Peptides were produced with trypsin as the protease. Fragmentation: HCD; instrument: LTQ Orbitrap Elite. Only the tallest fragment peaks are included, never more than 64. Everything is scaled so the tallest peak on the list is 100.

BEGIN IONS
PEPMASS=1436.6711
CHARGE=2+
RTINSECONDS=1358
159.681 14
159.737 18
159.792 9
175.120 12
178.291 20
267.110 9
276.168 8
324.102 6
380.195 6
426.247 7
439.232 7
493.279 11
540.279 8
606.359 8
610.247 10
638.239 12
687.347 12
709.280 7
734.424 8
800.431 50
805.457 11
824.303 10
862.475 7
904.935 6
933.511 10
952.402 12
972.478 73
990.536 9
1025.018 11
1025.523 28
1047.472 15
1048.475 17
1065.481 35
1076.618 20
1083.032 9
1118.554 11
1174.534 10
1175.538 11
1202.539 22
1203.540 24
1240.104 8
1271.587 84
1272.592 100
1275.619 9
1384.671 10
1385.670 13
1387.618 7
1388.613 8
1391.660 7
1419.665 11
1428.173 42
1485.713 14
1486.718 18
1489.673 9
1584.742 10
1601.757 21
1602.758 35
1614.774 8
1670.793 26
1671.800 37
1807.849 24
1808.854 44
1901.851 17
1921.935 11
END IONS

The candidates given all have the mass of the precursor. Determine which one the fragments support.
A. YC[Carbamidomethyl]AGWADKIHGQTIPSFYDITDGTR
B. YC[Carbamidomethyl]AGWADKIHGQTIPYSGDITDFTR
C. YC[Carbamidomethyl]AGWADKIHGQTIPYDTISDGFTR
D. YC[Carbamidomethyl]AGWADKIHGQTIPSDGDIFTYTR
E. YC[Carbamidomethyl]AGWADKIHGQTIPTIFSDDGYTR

D; YC[Carbamidomethyl]AGWADKIHGQTIPSDGDIFTYTR. Series b and y, matched ions: 19 for A, 18 for B, 18 for C, 23 for D and 19 for E.

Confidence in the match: 99%
Peaks accounted for: 175.120 y1, 276.168 y2, 324.102 b2, 439.232 y3, 540.279 y4, 610.247 a5, 638.239 b5, 687.347 y5, 709.280 b6, 800.431 y6, 824.303 b7, 952.402 b8, 972.478 y8, 1025.018 y18^2, 1047.472 b9-18, 1048.475 b9-17, 1065.481 b9, 1174.534 y10, 1175.538 y10 isotope, 1202.539 b10, 1203.540 b10 isotope, 1271.587 y11, 1272.592 y11 isotope, 1384.671 y12, 1385.670 y12 isotope, 1387.618 b12, 1388.613 b12 isotope, 1428.173 prec-17^2, 1485.713 y13, 1486.718 y13 isotope, 1584.742 b14-17, 1601.757 b14, 1602.758 b14 isotope, 1670.793 y15, 1671.800 y15 isotope, 1807.849 y16, 1808.854 y16 isotope